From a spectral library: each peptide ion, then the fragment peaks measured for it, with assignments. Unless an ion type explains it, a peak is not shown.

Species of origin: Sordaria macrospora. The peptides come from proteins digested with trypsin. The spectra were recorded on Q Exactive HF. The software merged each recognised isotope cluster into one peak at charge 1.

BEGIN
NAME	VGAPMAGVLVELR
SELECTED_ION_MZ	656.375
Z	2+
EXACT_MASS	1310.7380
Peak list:
104.053=4 "immonium M"
129.103=30 "a2"
157.097=36 "b2"
175.119=35 "y1"
228.135=16 "b3"
288.204=24 "y2"
300.138=21 "int APM"
325.188=5 "b4"
342.205=4 "int LVE"
357.161=14 "int GAPM"
417.248=8 "y3"
456.229=12 "b5"
499.275=5 "a6"
516.316=13 "y4"
527.267=4 "b6"
569.314=4 "int PMAGVL"
629.400=34 "y5"
728.470=11 "y6"
785.490=71 "y7"
856.527=98 "y8"
987.567=44 "y9"
1084.621=100 "y10"
END
Posterior probability: 99%

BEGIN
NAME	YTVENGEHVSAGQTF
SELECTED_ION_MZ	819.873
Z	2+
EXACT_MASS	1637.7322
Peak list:
120.081=29 "immonium F"
129.066=7 "int AG"
136.076=66 "immonium Y"
159.077=5 "int SA"
166.087=50 "y1"
173.129=14 "int TV-CO"
186.088=15 "int GQ"
201.124=18 "int TV"
229.118=11 "int VE"
237.124=60 "a2"
247.108=74 "b2-H2O"
249.124=18 "y2-H2O"
257.125=9 "int AGQ"
265.119=64 "b2"
267.134=100 "y2"
287.137=10 "int GQT"
324.130=5 "int GEH"
330.167=5 "int TVE"
343.158=10 "int VEN"
346.177=46 "b3-H2O"
358.170=9 "int AGQT"
377.183=9 "y3-H2O"
423.199=6 "int GEHV"
434.207=8 "y4-H2O"
435.188=7 "y4-NH3"
438.175=6 "int NGEH"
493.230=7 "b4"
638.287=9 "y12 2+"
846.411=8 "y8"
902.398=5 "a8"
912.389=5 "b8-H2O"
913.377=6 "b8-NH3"
930.392=27 "b8"
1001.463=8 "a9"
1029.466=31 "b9"
1032.473=7 "y10"
1098.475=13 "b10-H2O"
1116.502=19 "b10"
1129.487=12 "y11-NH3"
1146.518=16 "y11"
1169.519=7 "b11-H2O"
1187.529=16 "b11"
1226.538=6 "b12-H2O"
1244.549=24 "b12"
1257.550=8 "y12-H2O"
1275.560=17 "y12"
1355.582=6 "b13-NH3"
1372.615=32 "b13"
1374.629=15 "y13"
END
Posterior probability: 99%

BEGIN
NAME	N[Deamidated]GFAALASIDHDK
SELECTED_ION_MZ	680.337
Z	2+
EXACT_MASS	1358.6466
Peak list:
110.072=14 "immonium H"
120.081=100 "immonium F"
129.103=18 "y1-H2O"
130.087=8 "y1-NH3"
145.061=6 "a2"
147.113=17 "y1"
292.130=15 "a3"
320.124=20 "b3"
391.162=14 "b4"
399.200=25 "y3"
444.189=6 "b5-H2O"
462.197=18 "b5"
514.227=15 "y4"
575.283=6 "b6"
627.307=7 "y5"
646.317=6 "b7"
714.341=27 "y6"
767.376=6 "y7-H2O"
785.380=34 "y7"
898.466=34 "y8"
969.505=35 "y9"
1040.543=13 "y10"
END
Posterior probability: 98%

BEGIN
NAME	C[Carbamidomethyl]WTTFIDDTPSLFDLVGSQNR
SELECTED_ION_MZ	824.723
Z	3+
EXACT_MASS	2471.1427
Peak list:
175.120=6 "y1"
185.093=7 "int PS"
201.124=3 "int SL"
203.066=2 "int DD-CO"
229.120=3 "int ID"
231.062=4 "int DD"
235.110=2 "int FD-CO"
263.104=6 "int FD"
272.135=3 "y2-NH3"
280.167=10 "int PSL-H2O"
289.163=5 "y2"
298.176=5 "int PSL"
319.123=15 "a2"
332.110=2 "int DDT"
347.117=13 "b2"
348.190=1 "int SLF"
376.188=9 "int FID"
430.154=4 "b3-H2O"
448.166=7 "b3"
489.276=2 "int LFDL"
491.217=2 "int FIDD"
504.254=19 "y4"
531.201=7 "b4-H2O"
543.262=3 "y5-H2O"
544.250=5 "y5-NH3"
549.209=3 "b4"
560.273=16 "int PSLFD"
561.275=100 "y5"
642.330=2 "y6-H2O"
643.323=3 "y6-NH3"
660.348=47 "y6"
668.291=3 "a5"
673.361=3 "int PSLFDL"
678.266=9 "b5-H2O"
696.281=8 "b5"
773.432=29 "y7"
781.375=2 "a6"
791.354=6 "b6-H2O"
809.368=9 "b6"
870.444=2 "y8-H2O"
871.431=3 "y8-NH3"
888.454=35 "y8"
924.397=5 "b7"
1017.515=2 "y9-H2O"
1018.507=3 "y9-NH3"
1035.523=40 "y9"
1039.423=6 "b8"
1122.458=5 "b9-H2O"
1140.467=13 "b9"
1148.609=8 "y10"
1235.642=9 "y11"
1306.534=5 "b11-H2O"
1332.689=21 "y12"
END
Posterior probability: 99%